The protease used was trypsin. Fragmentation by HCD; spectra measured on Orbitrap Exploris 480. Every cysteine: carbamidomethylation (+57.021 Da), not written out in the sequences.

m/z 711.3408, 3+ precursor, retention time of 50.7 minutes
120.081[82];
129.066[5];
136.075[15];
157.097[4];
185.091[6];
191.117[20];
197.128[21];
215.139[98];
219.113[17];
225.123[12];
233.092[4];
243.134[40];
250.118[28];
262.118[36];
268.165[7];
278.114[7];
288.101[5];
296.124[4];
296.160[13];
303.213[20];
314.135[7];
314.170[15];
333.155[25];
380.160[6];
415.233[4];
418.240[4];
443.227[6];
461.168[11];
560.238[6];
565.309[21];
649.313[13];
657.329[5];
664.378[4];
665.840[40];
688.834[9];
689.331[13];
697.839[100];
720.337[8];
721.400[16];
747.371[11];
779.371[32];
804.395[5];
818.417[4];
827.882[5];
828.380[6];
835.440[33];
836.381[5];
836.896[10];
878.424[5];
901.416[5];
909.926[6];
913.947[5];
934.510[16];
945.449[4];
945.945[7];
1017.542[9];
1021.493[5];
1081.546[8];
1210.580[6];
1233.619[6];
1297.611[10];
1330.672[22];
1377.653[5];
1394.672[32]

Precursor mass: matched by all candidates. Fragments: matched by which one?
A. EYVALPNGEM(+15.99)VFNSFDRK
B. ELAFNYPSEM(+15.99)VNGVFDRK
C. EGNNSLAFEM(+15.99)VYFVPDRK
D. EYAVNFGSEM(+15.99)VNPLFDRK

ELAFNYPSEM(+15.99)VNGVFDRK, listed as B. The number of matched b and y ions is 3 for A, 18 for B, 2 for C and 3 for D.

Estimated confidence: 99%
Fragment matches:
303.213,y2
418.240,y3
565.309,y4
664.378,y5
721.400,y6
835.440,y7
934.510,y8
1081.546,y9
1210.580,y10
1297.611,y11
649.313,y11^2
1394.672,y12
697.839,y12^2
779.371,y13^2
909.926,y15^2
945.449,y16^2
243.134,b2
314.170,b3
818.417,y7-NH3
1017.542,y9-CH4SO
1233.619,y11-CH4SO
1330.672,y12-CH4SO
1377.653,y12-NH3
665.840,y12-CH4SO^2
688.834,y12-H2O^2
689.331,y12-NH3^2
747.371,y13-CH4SO^2
827.882,y14-NH3^2
901.416,y15-NH3^2
225.123,b2-H2O
296.160,b3-H2O
443.227,b4-H2O
720.337,b6-H2O
215.139,a2
157.097,GV internal
185.091,PS internal
191.117,AF-CO internal
219.113,AF internal
250.118,NY-CO internal
262.118,FN internal
278.114,NY internal
296.124,PSE-H2O internal
314.135,PSE internal
333.155,AFN internal
461.168,PSEM(+15.99) internal
560.238,PSEM(+15.99)V internal
120.081,immonium F
136.075,immonium Y
828.380,y14-NH3^2 M+1
945.945,y16^2 M+1